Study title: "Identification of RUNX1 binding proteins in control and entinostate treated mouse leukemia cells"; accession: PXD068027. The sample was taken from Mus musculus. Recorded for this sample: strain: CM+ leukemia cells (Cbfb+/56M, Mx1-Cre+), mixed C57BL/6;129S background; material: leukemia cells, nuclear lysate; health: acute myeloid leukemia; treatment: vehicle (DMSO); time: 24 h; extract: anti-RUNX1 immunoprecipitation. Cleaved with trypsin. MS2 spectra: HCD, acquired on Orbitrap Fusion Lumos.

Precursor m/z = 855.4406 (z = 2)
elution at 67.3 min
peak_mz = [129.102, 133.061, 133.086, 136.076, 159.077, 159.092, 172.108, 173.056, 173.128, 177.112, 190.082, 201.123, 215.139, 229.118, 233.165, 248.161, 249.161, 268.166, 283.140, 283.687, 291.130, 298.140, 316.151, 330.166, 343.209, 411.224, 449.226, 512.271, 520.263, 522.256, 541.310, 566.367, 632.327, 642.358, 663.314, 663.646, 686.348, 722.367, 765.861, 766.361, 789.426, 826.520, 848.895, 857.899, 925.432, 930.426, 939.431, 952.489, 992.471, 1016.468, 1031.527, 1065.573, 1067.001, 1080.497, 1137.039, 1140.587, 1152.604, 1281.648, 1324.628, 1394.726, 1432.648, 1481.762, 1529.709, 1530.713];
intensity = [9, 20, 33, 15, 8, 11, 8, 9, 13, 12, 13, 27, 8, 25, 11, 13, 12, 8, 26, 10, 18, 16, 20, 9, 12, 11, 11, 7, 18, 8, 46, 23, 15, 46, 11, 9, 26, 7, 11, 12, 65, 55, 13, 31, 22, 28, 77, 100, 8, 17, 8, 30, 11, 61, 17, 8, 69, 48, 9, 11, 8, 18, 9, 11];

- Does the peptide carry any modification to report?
  None.

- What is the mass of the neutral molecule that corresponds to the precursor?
  1708.867 Da, from (m/z − 1.00728) × 2.

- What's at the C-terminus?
  Arginine, written R.

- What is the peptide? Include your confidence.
  VESLESLYFTPTPAR
How sure: near certain
Next best: none found

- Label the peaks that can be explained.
  952.489	y8
1152.604	y10
789.426	y7
1281.648	y11
642.358	y6
541.310	y5
1065.573	y9
201.123	a2
229.118	b2
316.151	b3
1481.762	y13
298.140	b3-H2O
136.076	immonium Y
632.327	y11-H2O 2+
343.209	y3
411.224	b4-H2O
1394.726	y12
330.166	int(ESL)